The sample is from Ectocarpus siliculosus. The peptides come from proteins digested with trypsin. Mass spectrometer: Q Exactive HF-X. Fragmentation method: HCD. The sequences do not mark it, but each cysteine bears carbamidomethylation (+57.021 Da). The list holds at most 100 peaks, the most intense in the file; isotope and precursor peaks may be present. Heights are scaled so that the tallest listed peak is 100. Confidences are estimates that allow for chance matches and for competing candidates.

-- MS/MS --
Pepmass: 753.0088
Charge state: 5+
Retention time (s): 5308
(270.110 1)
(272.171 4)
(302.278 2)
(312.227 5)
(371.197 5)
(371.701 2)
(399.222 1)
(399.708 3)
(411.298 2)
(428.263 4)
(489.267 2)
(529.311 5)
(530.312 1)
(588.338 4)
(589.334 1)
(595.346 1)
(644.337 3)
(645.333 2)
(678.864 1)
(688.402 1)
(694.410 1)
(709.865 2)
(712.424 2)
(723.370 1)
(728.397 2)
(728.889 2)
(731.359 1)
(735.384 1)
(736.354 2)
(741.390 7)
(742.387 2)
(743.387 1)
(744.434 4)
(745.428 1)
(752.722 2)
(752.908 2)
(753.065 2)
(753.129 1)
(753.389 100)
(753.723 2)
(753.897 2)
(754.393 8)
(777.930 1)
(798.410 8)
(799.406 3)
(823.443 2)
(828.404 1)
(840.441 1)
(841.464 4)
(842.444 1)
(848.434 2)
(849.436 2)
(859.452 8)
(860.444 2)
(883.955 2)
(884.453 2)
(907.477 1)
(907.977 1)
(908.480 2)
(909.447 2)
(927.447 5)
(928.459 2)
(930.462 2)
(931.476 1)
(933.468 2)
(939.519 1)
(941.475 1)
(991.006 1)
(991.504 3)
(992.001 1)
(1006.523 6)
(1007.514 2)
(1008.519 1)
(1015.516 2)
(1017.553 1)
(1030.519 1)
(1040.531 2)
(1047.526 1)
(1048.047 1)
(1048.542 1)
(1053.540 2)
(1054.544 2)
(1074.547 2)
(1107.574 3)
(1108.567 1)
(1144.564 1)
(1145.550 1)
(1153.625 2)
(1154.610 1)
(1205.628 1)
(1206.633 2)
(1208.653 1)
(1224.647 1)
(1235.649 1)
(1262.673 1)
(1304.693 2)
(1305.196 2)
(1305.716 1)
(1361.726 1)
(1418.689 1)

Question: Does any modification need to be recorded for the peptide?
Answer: Negative.

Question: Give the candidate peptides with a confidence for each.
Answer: VVLVNYGPDEGKLAVILDVADNNKALIEGPDTGVPR (confidence 99%)

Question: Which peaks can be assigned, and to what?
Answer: y2 +PR (272.171), y4 +GV (428.263), y5 +T (529.311), y6 +D (644.337), y7 +P (741.390), y7^2+ (371.197), y8 +G (798.410), y8^2+ (399.708), y9 +E (927.447), y10 +I (1040.531), y11 +L (1153.625), y12 +A (1224.647), y16^2+ (848.434), y17^2+ +A (883.955), y19^2+ +DV (991.006), b3 +VVL (312.227), b4 +V (411.298), b6 +NY (688.402), b7 +G (745.428), b14^2+ (728.397), b15^2+ +V (777.930), b25^2+ (1304.693), y7-H2O (723.370), y9-H2O (909.447), y12-H2O (1206.633), b18-H2O^2+ (939.519), GPD internal (270.110), LDVA internal (399.222), y7^2+ isotope (371.701), y5 isotope (530.312), y8 isotope (799.406), y17^2+ isotope (884.453), y19^2+ isotope (991.504), y19^2+ 2nd isotope (992.001), b25^2+ isotope (1305.196)

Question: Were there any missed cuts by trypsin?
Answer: 2, namely after K12 and K24.